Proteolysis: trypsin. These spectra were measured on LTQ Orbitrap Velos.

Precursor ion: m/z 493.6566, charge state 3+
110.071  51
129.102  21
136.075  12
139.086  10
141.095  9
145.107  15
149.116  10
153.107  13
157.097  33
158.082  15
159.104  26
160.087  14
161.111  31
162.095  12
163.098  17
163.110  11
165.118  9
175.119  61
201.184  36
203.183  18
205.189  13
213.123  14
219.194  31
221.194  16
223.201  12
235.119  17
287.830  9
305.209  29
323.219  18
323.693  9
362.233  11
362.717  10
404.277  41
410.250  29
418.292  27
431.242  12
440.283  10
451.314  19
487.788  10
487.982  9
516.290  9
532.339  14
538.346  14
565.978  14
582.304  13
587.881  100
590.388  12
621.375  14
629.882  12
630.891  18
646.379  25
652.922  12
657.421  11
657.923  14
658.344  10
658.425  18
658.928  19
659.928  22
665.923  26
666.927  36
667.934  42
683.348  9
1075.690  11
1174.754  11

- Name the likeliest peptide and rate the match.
  1. (+304.21)-VQNLLK(+304.21)R, probable, 90%

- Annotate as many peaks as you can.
  175.12	y1+
305.21	tag ion
404.28	b1+
487.98	prec-NH3+++
532.34	b2+
538.35	y6++
590.39	y2-NH3+
646.38	b3+
652.92	b6++
1075.69	y6+

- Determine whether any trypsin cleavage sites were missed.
  1 altogether: after K6.

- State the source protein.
  Uncharacterized protein (PTTT1_LOCUS32557, A0A8J9SCN6), residues 212 to 218.

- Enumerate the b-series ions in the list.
  b1, b2, b3 and b6.

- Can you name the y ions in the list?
  y1 and y6.